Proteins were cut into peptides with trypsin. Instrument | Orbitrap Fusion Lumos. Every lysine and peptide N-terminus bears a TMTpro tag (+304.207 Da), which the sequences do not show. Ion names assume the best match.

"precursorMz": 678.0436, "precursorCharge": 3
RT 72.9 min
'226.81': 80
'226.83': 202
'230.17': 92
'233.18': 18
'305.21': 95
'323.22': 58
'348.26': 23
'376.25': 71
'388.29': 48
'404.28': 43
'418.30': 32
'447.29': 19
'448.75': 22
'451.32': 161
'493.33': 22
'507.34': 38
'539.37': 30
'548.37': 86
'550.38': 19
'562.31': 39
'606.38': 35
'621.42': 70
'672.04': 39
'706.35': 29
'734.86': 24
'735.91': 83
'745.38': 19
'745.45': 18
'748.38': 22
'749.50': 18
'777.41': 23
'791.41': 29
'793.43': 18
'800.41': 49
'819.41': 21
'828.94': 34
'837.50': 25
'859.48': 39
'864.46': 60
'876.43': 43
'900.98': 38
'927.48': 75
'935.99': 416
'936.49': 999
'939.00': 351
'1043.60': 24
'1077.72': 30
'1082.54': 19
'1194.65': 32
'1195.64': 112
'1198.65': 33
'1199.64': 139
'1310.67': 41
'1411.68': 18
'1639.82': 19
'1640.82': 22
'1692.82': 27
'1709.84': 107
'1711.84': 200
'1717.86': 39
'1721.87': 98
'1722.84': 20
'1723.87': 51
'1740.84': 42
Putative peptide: no reliable match